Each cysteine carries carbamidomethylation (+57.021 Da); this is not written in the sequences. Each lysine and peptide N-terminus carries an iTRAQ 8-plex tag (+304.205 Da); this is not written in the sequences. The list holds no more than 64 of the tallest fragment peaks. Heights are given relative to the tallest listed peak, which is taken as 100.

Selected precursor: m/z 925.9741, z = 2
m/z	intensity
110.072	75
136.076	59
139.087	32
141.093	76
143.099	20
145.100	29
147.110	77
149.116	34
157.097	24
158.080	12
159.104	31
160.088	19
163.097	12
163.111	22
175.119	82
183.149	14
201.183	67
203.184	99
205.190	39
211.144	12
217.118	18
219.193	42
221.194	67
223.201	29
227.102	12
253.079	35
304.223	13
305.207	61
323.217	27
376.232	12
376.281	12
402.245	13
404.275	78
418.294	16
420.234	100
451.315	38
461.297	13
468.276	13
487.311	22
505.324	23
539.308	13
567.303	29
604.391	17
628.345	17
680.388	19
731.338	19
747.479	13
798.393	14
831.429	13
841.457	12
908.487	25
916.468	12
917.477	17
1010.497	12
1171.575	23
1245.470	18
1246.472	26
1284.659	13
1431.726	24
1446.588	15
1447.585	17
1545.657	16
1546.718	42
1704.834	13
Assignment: DFINSEVNPENIR (prob. 99%)
Modified residues: only the fixed ones; Theoretical neutral mass: 1849.9477 Da; Precursor error: -7.6 ppm; Explained intensity: 22%; Backbone bonds with an ion: 7 of 12; Taxon: Penaeus vannamei; Peptide ends: one end was not made by the enzyme
Identified fragments:
y1: 175.12
y3: 402.25
b1: 420.23
a2: 539.31
b2: 567.30
y5: 628.35
b3: 680.39
y7: 841.46
parent-NH3++: 917.48
b6: 1010.50
y10: 1171.58
y11: 1284.66
y12: 1431.73
b11-NH3: 1546.72

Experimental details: The sample derives from Penaeus vannamei. Sample conditions: material: hepatopancreas; treatment: white spot syndrome virus infection; time: 12 h post infection. Cleaved with trypsin. The experiment used Q Exactive HF as its mass spectrometer.